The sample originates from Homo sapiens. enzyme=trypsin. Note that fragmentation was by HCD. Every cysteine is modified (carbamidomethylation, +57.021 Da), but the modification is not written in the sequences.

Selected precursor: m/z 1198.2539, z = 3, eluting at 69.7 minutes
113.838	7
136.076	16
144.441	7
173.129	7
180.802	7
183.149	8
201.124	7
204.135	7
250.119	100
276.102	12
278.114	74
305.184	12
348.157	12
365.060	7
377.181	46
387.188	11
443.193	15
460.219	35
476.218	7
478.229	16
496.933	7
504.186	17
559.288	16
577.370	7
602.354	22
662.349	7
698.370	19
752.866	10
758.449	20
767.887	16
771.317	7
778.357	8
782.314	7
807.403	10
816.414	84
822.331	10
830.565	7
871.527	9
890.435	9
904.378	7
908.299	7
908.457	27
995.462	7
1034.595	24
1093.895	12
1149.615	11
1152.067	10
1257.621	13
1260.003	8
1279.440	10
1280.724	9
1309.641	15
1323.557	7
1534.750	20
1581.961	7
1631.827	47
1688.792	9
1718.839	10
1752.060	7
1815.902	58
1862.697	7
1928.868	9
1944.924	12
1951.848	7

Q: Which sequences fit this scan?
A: NYVTVM[Oxidation]QNNPLTSGLEPSPPQCDYIRPSLTGK
P(correct): 0.99
Other candidates: nothing close

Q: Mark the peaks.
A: imm. Y (136.076) | y_4-NH3^2+ (201.124) | y_2 (204.135) | a_2 (250.119) | internal M[Oxidation]Q (276.102) | b_2 (278.114) | y_3 (305.184) | internal TVM[Oxidation] (348.157) | b_3 (377.181) | internal SGLE (387.188) | b_4-H2O (460.219) | internal TVM[Oxidation]Q (476.218) | b_4 (478.229) | internal M[Oxidation]QNN (504.186) | b_5-H2O (559.288) | y_6 (602.354) | y_7 (758.449) | y_13^2+ (767.887) | y_14-H2O^2+ (807.403) | y_14^2+ (816.414) | y_8 (871.527) | y_16^2+ (908.457) | y_9 (1034.595) | y_10 (1149.615) | y_21^2+ (1152.067) | y_11 (1309.641) | y_13 (1534.750) | y_14 (1631.827) | y_15 (1718.839) | y_16 (1815.902) | y_17 (1944.924)

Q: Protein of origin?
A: SH2/SH3 adapter protein NCK1 (NCK1, P16333), residues 245 to 276.